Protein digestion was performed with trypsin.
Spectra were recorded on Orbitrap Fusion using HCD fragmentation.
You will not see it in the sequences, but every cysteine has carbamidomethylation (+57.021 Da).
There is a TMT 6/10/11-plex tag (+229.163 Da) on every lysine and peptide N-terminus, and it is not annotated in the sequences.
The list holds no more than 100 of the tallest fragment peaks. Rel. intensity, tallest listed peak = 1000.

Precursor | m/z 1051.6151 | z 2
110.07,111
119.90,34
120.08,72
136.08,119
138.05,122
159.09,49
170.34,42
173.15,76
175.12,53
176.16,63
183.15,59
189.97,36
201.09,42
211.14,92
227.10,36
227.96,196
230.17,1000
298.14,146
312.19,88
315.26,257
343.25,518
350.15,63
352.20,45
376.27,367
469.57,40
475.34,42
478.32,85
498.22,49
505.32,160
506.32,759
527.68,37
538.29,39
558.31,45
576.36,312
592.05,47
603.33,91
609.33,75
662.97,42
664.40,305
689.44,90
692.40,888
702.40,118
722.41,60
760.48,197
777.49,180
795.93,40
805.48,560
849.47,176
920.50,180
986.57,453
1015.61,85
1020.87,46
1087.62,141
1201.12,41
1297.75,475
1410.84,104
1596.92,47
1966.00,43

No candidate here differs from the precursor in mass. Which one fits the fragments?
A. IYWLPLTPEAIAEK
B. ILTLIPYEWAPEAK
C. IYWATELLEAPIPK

A = IYWLPLTPEAIAEK. Matching the b and y ions to the spectrum gives 15 for A, 3 for B and 6 for C.

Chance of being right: 0.99
Peak labels:
230.17: whole tag
692.40: b3
506.32: b2
805.48: b4
343.25: b1
1297.75: y10
986.57: y7
376.27: y1
576.36: y3
664.40: a3
315.26: a1
760.48: y5
777.49: a4
505.32: y2
298.14: internal PEA
1087.62: y8
136.08: Imm-Y
1410.84: y11
211.14: internal LP
689.44: y4
312.19: internal PLT
478.32: a2
1015.61: b6
609.33: internal PLTPEA
350.15: internal YW
183.15: internal LP-CO
159.09: Imm-W
1596.92: y12
201.09: internal EA
538.29: internal PLTPE
227.10: internal PE